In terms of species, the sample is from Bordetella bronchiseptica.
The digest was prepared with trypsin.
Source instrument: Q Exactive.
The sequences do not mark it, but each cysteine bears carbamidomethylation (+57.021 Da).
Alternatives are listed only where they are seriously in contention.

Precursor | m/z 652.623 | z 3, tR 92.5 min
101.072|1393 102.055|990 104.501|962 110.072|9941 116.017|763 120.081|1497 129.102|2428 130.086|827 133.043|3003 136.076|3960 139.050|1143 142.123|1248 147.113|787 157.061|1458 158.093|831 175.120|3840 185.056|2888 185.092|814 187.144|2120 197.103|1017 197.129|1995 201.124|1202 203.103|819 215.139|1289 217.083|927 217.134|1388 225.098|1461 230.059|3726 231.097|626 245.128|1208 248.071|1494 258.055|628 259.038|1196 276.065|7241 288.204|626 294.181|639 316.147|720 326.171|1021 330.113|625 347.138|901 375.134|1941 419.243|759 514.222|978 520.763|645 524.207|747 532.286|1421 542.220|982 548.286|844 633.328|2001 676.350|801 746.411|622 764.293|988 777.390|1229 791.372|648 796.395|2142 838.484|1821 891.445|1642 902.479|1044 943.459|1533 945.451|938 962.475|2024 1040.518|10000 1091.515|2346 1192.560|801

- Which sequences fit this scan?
  CDVTSESHPFYTGAQTR (near certain)

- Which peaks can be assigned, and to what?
  y9 1040.518
imm(H) 110.072
b2 276.065
imm(Y) 136.076
y1 175.120
a1 133.043
y7 796.395
y6 633.328
b3 375.134
y8 943.459
imm(F) 120.081
a2 248.071
int(SH) 225.098
y5 532.286
imm(Q) 101.072
int(PF-CO) 217.134
int(PF) 245.128
int(VT) 201.124
int(SH-CO) 197.103
imm(E) 102.055
int(SE) 217.083
a3 347.138
y1-NH3 158.093
y14++ 791.372
y9++ 520.763
b2-H2O 258.055
Another precursor seems to contribute: LTEANTQEMLR/2 at m/z 653.33, with b2 215.139, y2 288.204, y3 419.243, y4 548.286, y5 676.350, y6 777.390, y8 962.475, y9 1091.515, y10 1192.560